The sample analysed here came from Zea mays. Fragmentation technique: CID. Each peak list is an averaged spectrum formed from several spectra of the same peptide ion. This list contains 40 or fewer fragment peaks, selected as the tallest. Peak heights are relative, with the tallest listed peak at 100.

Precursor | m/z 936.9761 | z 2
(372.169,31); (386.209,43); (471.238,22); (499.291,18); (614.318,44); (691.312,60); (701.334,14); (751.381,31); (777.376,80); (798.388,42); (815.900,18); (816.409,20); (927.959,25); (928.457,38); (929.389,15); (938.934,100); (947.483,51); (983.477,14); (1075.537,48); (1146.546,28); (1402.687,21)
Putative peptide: ELEVGGNVQGIYDLGPGR
Certainty: very high
Formula: C81H129N23O28 | Monoisotopic mass: 1871.9377 Da | Explained intensity: 70% | Bonds covered: 9 of 17
Peak labels: 372.169 = b3, 386.209 = y4, 471.238 = b4, 499.291 = y5, 614.318 = y6, 751.381 = y15^2, 777.376 = y7, 798.388 = b8, 815.900 = y16^2, 816.409 = y16^2 M+1, 927.959 = precursor-H2O^2, 928.457 = precursor-NH3^2, 947.483 = y9, 1075.537 = y10, 1402.687 = y14